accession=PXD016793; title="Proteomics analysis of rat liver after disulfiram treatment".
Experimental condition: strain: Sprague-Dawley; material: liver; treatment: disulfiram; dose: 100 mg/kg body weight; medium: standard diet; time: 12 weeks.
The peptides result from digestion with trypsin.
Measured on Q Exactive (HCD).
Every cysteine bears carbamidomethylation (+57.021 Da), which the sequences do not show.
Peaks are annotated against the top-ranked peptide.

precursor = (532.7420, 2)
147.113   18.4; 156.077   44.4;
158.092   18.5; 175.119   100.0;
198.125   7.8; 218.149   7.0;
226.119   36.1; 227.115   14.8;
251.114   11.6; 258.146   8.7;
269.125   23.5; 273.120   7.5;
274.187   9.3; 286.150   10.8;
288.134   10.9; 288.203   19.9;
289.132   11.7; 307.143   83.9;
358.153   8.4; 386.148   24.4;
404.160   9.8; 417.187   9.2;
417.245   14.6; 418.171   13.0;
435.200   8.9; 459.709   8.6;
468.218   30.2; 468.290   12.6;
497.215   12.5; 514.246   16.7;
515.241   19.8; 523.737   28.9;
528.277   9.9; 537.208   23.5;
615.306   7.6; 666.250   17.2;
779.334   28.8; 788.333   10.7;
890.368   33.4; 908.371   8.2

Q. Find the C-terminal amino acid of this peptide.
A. It is arginine (R).

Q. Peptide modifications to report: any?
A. Negative.

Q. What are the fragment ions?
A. 175.119 is y1 +R, 537.208 is y4 +SCD, 666.250 is y5 +E, 779.334 is y6 +L, 468.218 is y7++ +R, 286.150 is b2 +ER, 528.277 is b4 +LE, 615.306 is b5 +S, 890.368 is b7 +CD, 158.092 is y1-NH3, 273.120 is y2-NH3, 459.709 is y7-NH3++, 269.125 is b2-NH3, 523.737 is p-H2O++

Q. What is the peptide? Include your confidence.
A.
- ERLESCDR: 99%

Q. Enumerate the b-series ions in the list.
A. b2, b4, b5 and b7.